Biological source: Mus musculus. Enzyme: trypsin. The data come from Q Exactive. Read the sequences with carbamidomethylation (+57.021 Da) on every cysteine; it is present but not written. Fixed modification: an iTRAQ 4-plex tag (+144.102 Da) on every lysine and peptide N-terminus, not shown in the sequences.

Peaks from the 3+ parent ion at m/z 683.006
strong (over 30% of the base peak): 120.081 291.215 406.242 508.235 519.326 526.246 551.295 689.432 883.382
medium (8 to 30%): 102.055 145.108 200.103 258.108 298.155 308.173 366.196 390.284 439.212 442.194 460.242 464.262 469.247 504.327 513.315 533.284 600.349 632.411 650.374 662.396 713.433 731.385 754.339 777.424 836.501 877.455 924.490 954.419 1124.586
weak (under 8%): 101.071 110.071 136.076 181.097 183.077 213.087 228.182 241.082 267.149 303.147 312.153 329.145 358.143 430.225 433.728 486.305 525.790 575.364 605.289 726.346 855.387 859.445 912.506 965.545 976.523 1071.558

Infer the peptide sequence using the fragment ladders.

The neutral mass calculated from the precursor m/z 683.006 and charge 3+ is 2045.996 Da.

y ladder as read from the C-terminus, with water plus a proton (19.018) as the base:
y1 291.215: +272.197 = K(+144.10)
y2 406.242: +115.027 = D
y3 519.326: +113.084 = L/I
y4 632.411: +113.085 = L/I
y5 689.432: +57.021 = G
y6 836.501: +147.069 = F
y7 965.545: +129.044 = E
From the last y ion to the whole peptide (MH+): 1081.46 = residues not identified by this step

b ladder (N-terminus first), start = proton (1.007):
b1 308.173: +307.166 = Y with the terminal +144.10
b2 439.212: +131.039 = M
b3 526.246: +87.034 = S
b5 754.339: +228.093 = a gap (could be D + L/I, or E + V, or M + P, or N + N, in either order)
b6 883.382: +129.043 = E
b7 954.419: +71.037 = A

Between the cleavages of b 954.419 and y 965.545, by the precursor mass: 128.05 = Q

Partial sequence: YMS[228.093 Da]EAQEFGLLDK. Read L as L or I.

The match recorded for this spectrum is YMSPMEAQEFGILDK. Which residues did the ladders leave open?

The gap of 228.093 is PM, calculated 228.093.
Total: 2046.005 Da calculated, 2045.996 Da from the precursor.

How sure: high, 99%
Identified fragments: {"101.071": "immonium Q", "102.055": "immonium E", "120.081": "immonium F", "136.076": "immonium Y", "145.108": "whole tag", "200.103": "AQ internal", "258.108": "QE internal", "291.215": "y1", "308.173": "b1", "329.145": "EAQ internal", "358.143": "PME internal", "406.242": "y2", "439.212": "b2", "508.235": "b3-H2O", "519.326": "y3", "526.246": "b3", "605.289": "b4-H2O", "632.411": "y4", "689.432": "y5", "726.346": "a5", "754.339": "b5", "836.501": "y6", "855.387": "a6", "883.382": "b6", "954.419": "b7", "965.545": "y7"}